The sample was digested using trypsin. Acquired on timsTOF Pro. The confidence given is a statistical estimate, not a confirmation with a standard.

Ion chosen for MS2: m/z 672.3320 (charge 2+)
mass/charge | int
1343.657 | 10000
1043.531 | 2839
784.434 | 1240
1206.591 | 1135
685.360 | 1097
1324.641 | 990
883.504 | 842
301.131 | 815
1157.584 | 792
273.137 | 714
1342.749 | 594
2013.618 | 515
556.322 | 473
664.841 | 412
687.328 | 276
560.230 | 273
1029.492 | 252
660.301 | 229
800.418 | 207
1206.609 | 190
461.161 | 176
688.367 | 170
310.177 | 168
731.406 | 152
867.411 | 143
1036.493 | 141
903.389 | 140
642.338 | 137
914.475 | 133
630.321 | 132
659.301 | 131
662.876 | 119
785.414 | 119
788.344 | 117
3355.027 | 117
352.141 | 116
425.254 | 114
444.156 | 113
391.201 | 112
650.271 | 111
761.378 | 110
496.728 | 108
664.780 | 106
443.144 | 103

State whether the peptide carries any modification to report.
Yes, as follows: carbamidomethylation on C3.

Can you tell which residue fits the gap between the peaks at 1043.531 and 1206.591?
With a residue mass of 163.063, tyrosine (Y) matches the gap of 163.060.

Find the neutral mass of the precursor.
Mass (neutral) 1342.649 Da, computed as (m/z − 1.00728) × 2.

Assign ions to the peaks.
556.322 = y5, 685.360 = y6, 784.434 = y7, 883.504 = y8, 1043.531 = y9, 1206.591 = y10, 301.131 = b2, 461.161 = b3, 560.230 = b4, 659.301 = b5, 788.344 = b6, 425.254 = y4-NH3, 443.144 = b3-H2O, 273.137 = a2, 1343.657 = p

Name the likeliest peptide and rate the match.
{"HYC[Carbamidomethyl]VVENPAVR": 0.99}

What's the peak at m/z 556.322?
m/z 556.322 = y5; the last 5 residues (NPAVR), charge 1+.

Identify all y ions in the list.
y5, y6, y7, y8, y9 and y10.